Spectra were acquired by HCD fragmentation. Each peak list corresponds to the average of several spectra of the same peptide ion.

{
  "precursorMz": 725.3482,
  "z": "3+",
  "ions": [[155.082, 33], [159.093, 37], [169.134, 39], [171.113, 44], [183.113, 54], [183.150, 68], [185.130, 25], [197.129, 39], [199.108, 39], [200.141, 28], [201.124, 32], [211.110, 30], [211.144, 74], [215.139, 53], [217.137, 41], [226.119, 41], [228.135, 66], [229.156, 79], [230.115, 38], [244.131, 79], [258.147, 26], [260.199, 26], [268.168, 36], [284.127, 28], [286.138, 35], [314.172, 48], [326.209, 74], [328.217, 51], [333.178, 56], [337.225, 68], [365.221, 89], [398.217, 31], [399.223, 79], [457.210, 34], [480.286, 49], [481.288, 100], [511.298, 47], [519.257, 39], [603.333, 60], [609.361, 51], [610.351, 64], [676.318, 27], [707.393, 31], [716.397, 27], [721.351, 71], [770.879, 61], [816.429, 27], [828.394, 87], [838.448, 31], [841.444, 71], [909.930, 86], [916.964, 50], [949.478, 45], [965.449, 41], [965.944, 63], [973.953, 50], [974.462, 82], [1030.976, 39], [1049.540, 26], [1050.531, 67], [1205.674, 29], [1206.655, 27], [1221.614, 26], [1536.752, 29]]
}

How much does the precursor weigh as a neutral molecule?
Neutral mass = 3 × (m/z − 1.00728) = 2173.023 Da.

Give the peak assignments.
159.09 → W immonium
200.14 → a2
211.11 → b2-NH3
228.14 → b2
258.15 → y2-H2O
333.18 → y3
519.26 → b4
721.35 → y11++
770.88 → y12++
828.39 → b13++
909.93 → y14++
965.45 → y15-NH3++
965.94 → y15-NH3++ M+1
973.95 → y15++
974.46 → y15++ M+1
1030.98 → y16++

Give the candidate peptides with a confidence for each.
LNQYDVFVRNENYWGEK 99%

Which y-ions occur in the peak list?
y3, y11, y12, y14, y15 and y16.

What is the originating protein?
Nickel-binding periplasmic protein (nikA, P33590), residues 194 to 210.

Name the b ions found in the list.
b2, b4 and b13.